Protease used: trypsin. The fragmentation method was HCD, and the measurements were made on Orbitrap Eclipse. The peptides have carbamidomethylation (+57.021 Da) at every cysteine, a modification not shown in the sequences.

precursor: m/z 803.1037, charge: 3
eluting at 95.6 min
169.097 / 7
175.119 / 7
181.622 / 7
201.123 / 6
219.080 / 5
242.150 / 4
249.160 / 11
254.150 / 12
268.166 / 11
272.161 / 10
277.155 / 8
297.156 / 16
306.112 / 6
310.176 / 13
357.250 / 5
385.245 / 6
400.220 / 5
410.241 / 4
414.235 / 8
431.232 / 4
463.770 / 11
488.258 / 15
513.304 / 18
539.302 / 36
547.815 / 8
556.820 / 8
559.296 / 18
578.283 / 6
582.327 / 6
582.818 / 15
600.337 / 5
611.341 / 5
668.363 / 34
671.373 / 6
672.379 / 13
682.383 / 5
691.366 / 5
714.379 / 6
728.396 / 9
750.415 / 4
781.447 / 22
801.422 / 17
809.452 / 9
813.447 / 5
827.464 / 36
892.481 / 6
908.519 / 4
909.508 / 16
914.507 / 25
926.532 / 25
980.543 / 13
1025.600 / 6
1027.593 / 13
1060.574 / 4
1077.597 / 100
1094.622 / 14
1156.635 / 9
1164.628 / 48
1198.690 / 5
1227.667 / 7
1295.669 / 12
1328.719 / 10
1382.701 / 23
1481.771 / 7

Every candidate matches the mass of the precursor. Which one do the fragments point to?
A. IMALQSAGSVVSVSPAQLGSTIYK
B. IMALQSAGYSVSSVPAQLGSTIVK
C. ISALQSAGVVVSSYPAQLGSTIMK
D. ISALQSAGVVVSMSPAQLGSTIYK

Option: D; peptide: ISALQSAGVVVSMSPAQLGSTIYK. Matched b and y ions stand at 10 for A, 0 for B, 13 for C and 23 for D.

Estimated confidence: 0.99
Peak identities: y2 at 310.176 | y5 at 611.341 | y6 at 668.363 | y7 at 781.447 | y8 at 909.508 | y9 at 980.543 | y10 at 1077.597 | y10 2+ at 539.302 | y11 at 1164.628 | y11 2+ at 582.818 | y12 at 1295.669 | y13 at 1382.701 | y14 at 1481.771 | b2 at 201.123 | b3 at 272.161 | b4 at 385.245 | b5 at 513.304 | b6 at 600.337 | b7 at 671.373 | b8 at 728.396 | b9 at 827.464 | b10 at 926.532 | b11 at 1025.600 | y8-NH3 at 892.481 | y10-NH3 at 1060.574 | b3-H2O at 254.150 | b6-H2O at 582.327 | b9-H2O at 809.452 | b10-H2O at 908.519 | b12-H2O at 1094.622 | a4 at 357.250 | PA internal at 169.097 | SM internal at 219.080 | LQ internal at 242.150 | IY-CO internal at 249.160 | IY internal at 277.155 | PAQ internal at 297.156 | SMS internal at 306.112 | SALQ internal at 400.220 | PAQL internal at 410.241